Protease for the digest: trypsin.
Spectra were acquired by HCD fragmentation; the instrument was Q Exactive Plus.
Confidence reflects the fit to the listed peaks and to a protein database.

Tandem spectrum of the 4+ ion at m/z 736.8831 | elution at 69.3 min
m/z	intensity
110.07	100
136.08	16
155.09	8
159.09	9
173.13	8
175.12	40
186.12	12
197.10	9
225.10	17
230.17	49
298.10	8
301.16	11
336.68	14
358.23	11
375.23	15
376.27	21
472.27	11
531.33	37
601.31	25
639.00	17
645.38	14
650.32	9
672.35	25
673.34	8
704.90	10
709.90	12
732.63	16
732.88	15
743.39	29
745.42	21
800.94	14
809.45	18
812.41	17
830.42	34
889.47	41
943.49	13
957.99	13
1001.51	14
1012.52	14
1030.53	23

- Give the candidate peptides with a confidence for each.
  (tmt)-QNEAASLSHC(cam)QAELDK(tmt)LSESLR
Match probability: 99%

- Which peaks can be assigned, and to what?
  110.07 = immonium H; 230.17 = tag ion; 889.47 = y13^2+; 175.12 = y1; 531.33 = y7^2+; 830.42 = b6; 743.39 = b5; 601.31 = b3; 672.35 = b4; 1030.53 = b8; 745.42 = y11^2+; 809.45 = y12^2+; 225.10 = int. SH; 812.41 = b6-H2O; 639.00 = y14^3+; 732.63 = prec-NH3^4+; 732.88 = prec-NH3^4+ 13C; 375.23 = y3; 800.94 = y12-NH3^2+; 1001.51 = y15^2+; 645.38 = y9^2+; 1012.52 = b8-H2O; 957.99 = y14^2+; 709.90 = y10^2+; 472.27 = b2; 358.23 = b1; 197.10 = int. SH-CO; 298.10 = int. HC(cam)